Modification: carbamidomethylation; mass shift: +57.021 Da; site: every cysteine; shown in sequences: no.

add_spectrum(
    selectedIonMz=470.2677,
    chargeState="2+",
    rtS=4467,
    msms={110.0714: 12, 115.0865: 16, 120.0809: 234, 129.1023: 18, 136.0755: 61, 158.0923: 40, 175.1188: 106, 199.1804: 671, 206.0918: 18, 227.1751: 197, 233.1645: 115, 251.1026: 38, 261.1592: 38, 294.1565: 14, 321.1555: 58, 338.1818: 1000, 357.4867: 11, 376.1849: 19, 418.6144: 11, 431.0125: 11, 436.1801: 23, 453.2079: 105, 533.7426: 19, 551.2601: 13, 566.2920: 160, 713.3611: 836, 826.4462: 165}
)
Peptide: LLFLDYR
Certainty: near certain, 99%
Modifications: none
Elemental formula: C46H70N10O11
Calculated mass: 938.5226 Da
Error: -1.8 ppm
Bond coverage: 6 of 6
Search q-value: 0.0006
Source protein: Dynein, axonemal, heavy chain 3, isoform D (Dnah3, Q9VZ77)
Fragment matches:
ion	m/z
imm. F	120.0809
imm. Y	136.0755
y(1)-17	158.0923
y(1)	175.1188
a(2)	199.1804
b(2)	227.1751
internal LF-28	233.1645
internal LF	261.1592
y(2)-17	321.1555
y(2)	338.1818
internal FLD	376.1849
y(3)-17	436.1801
y(3)	453.2079
y(4)	566.2920
y(5)	713.3611
y(6)	826.4462

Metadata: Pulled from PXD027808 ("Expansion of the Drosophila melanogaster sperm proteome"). Source organism: Drosophila melanogaster. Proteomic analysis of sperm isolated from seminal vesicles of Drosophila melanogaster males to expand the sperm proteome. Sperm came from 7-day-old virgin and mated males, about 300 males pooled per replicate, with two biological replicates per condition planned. Experimental condition: strain: w1118; material: sperm from seminal vesicles; time: 7 days old; medium: cornmeal medium. The peptides result from digestion with trypsin. The measurements were made on Q Exactive.